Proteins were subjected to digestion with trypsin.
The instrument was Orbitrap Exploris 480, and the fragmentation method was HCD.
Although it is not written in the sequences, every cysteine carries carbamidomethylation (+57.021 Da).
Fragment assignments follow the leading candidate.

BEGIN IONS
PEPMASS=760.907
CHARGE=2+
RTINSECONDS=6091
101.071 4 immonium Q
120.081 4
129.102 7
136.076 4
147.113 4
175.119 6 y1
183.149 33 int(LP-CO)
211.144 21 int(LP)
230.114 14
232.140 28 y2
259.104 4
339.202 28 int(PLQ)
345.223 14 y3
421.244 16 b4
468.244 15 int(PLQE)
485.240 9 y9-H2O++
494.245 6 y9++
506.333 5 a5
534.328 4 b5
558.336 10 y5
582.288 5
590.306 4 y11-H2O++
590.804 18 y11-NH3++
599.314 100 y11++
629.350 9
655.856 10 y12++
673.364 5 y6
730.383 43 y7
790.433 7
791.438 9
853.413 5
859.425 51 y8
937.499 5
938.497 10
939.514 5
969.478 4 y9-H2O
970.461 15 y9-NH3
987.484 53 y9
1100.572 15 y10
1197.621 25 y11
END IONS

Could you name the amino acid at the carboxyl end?
Arginine, written R.

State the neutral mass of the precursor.
1519.799 Da, obtained as 2 × (m/z − 1.00728).

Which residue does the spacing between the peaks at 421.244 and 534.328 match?
The peaks are 113.084 apart, matching leucine or isoleucine (L/I) with residue mass 113.084.

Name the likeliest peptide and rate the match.
* (-17.03)-QVLPLQEGDNVIGR - 99%